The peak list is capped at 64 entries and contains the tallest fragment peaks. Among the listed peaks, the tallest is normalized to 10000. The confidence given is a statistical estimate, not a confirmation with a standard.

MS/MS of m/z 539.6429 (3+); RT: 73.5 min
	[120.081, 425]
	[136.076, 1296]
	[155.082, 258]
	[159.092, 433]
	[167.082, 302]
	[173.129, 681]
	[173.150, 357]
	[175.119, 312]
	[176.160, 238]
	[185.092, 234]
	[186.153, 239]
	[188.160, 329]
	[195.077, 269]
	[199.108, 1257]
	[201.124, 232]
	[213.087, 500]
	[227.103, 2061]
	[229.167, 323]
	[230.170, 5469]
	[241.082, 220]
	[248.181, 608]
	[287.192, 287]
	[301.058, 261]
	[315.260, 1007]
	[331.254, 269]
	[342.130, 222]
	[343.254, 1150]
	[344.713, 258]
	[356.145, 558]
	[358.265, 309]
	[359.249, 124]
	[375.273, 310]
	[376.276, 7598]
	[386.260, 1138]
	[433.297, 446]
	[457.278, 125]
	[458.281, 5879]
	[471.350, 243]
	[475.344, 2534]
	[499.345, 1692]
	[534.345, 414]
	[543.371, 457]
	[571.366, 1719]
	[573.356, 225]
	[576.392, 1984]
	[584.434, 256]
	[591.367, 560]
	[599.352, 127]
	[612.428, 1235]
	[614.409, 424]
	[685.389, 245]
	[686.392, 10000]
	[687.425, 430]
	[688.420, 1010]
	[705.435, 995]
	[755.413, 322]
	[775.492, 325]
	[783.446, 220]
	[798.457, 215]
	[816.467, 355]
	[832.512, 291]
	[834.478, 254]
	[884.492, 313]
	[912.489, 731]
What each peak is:
* 376.276 = y1 +K(tmt)
* 475.344 = y2 +V
* 576.392 = y3 +T
* 705.435 = y4 +E
* 834.478 = y5 +E
* 343.254 = b1 +(tmt)-I
* 458.281 = b2 +D
* 571.366 = b3 +I
* 686.392 = b4 +D
* 783.446 = b5 +P
* 912.489 = b6 +E
* 358.265 = y1-H2O
* 359.249 = y1-NH3
* 687.425 = y4-H2O
* 816.467 = y5-H2O
* 315.260 = a1
* 543.371 = a3
* 884.492 = a6
* 173.129 = internal TV-CO
* 185.092 = internal DP-CO
* 199.108 = internal PE-CO
* 201.124 = internal TV
* 213.087 = internal DP
* 227.103 = internal PE
* 342.130 = internal DPE
* 356.145 = internal PEE
* 230.170 = tag ion
Peptide: (tmt)-IDIDPEETVK(tmt) (confidence 99%)
Monoisotopic mass: 1615.9074 Da
Mass error: -0.4 ppm
Share of listed intensity explained: 74%
Cleavages seen: 9 of 9
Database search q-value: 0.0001
Protein's organism: Mus musculus
Measured neutral mass: 1615.907 Da
Residues the ladder does not order: none

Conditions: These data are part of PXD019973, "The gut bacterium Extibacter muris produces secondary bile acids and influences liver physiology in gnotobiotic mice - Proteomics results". Organism: Mus musculus. The sample: material: liver. The sample was digested using trypsin. Analysis was carried out on Q Exactive HF.